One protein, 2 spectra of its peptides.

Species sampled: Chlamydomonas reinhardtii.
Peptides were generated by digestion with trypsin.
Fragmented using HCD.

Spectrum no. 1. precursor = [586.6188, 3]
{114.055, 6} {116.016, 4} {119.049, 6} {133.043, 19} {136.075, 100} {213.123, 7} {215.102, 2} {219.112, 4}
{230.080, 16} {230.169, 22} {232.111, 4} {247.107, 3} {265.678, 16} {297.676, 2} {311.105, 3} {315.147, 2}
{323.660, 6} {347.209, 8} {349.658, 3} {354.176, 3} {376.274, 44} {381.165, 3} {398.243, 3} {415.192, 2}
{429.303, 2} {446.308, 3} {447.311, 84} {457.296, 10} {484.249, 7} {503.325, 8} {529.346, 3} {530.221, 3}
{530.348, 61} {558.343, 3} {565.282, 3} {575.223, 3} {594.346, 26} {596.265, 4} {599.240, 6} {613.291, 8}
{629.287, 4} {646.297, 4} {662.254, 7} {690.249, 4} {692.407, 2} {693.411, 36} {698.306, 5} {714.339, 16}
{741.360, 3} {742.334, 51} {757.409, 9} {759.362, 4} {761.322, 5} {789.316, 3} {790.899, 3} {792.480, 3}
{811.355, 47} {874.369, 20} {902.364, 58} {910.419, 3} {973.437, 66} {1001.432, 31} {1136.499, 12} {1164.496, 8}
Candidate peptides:
* [Acetyl]-AVDREEC[Carbamidomethyl]VYM[Oxidation]AK[TMT6plex], almost certain, 99%
Peak annotations: 114.055 (b1) | 133.043 (Imm-C(cam)) | 136.075 (Imm-Y) | 213.123 (b2) | 215.102 (internal VD) | 230.169 (whole tag) | 265.678 (y3-64^2) | 297.676 (y3^2) | 311.105 (internal YM[Oxidation]) | 376.274 (y1) | 415.192 (internal REE) | 429.303 (y2-18) | 447.311 (y2) | 484.249 (b4) | 530.221 (internal DREE) | 530.348 (y3-64) | 565.282 (precursor-64^3) | 575.223 (internal REEC[Carbamidomethyl]) | 594.346 (y3) | 596.265 (b5-17) | 613.291 (b5) | 629.287 (y8-17^2) | 693.411 (y4-64) | 714.339 (a6) | 742.334 (b6) | 757.409 (y4) | 792.480 (y5-64) | 874.369 (a7) | 902.364 (b7) | 973.437 (a8) | 1001.432 (b8) | 1136.499 (a9) | 1164.496 (b9)

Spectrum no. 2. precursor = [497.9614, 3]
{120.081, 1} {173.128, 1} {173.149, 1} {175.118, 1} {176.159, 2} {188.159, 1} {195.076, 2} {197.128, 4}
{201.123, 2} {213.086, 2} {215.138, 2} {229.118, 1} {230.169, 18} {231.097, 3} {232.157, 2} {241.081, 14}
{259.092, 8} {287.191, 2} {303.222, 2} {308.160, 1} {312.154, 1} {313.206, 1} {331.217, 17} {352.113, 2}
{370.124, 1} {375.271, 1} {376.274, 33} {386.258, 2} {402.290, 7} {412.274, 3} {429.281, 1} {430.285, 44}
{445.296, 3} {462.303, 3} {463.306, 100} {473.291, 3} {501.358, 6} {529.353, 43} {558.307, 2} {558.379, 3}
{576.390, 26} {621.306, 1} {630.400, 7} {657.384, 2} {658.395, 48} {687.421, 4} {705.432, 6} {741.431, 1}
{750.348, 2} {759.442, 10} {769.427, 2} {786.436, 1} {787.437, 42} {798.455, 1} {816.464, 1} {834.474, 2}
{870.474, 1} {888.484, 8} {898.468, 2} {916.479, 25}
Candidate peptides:
* [TMT6plex]-TVVEEELSK[TMT6plex], almost certain, 99%
Peak annotations: 173.128 (internal LS-28) | 201.123 (internal LS) | 229.118 (internal VE) | 230.169 (whole tag) | 231.097 (internal EE-28) | 232.157 (y2^2) | 241.081 (internal EE-18) | 259.092 (internal EE) | 303.222 (a1) | 331.217 (b1) | 376.274 (y1) | 402.290 (a2) | 412.274 (b2-18) | 430.285 (b2) | 445.296 (y2-18) | 463.306 (y2) | 501.358 (a3) | 529.353 (b3) | 558.379 (y3-18) | 576.390 (y3) | 630.400 (a4) | 658.395 (b4) | 687.421 (y4-18) | 705.432 (y4) | 759.442 (a5) | 769.427 (b5-18) | 787.437 (b5) | 816.464 (y5-18) | 834.474 (y5) | 888.484 (a6) | 898.468 (b6-18) | 916.479 (b6)

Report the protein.
14-3-3-like protein (P52908).

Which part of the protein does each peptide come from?
AVDREECVYMAK (2-13), TVVEEELSK (90-98).

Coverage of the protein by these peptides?
Covered: 21 of 259 residues = 8%.